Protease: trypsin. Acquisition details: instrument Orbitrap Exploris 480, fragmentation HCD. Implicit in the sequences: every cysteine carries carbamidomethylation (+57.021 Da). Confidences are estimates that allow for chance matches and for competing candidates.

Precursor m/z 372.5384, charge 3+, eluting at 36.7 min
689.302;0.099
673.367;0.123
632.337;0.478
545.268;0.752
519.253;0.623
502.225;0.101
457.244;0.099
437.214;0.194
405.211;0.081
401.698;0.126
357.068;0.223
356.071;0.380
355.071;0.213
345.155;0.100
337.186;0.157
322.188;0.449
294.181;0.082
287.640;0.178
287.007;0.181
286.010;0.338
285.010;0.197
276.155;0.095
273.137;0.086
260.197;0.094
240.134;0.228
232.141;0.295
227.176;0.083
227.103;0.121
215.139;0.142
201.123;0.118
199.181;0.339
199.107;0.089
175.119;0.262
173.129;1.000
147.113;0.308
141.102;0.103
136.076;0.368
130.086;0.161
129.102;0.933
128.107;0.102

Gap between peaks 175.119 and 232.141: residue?
The gap amounts to 57.022; the matching residue is glycine (G) at residue mass 57.021.

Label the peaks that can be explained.
y1 = 175.119 | y2 = 232.141 | y5 = 545.268 | y5^2 = 273.137 | y6 = 673.367 | y6^2 = 337.186 | b2 = 201.123 | a2 = 173.129

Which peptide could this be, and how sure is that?
* SILEKPTDGR - secure

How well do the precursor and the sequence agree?
The computed m/z is 372.5400; the error is therefore -4.4 ppm.